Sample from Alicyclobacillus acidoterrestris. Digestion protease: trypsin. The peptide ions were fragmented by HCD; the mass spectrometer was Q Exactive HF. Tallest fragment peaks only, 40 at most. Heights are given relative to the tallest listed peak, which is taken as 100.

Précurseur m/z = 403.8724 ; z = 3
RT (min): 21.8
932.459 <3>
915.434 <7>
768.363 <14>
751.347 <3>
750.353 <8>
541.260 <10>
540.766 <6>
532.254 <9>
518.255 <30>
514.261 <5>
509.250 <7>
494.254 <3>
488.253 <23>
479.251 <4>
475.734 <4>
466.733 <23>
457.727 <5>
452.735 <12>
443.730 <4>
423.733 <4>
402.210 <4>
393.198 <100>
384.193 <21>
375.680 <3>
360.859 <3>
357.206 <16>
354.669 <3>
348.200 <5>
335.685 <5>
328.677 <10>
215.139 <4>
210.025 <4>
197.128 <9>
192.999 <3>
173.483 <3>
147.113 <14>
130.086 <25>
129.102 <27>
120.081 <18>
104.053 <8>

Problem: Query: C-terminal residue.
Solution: Lysine (K).

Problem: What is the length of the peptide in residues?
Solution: Peptide length = 9 residues.

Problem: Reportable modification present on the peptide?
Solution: No reportable modification.

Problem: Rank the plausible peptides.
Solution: {"ELRDRDFMK": "high"}

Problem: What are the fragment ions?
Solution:
147.113	y1
360.859	y8^3
514.261	b4
335.685	b5^2
393.198	b6^2
932.459	b7
466.733	b7^2
532.254	b8^2
129.102	y1-18
130.086	y1-17
475.734	y7-17^2
768.363	b6-17
384.193	b6-18^2
915.434	b7-17
457.727	b7-18^2
215.139	a2
104.053	Imm-M
120.081	Imm-F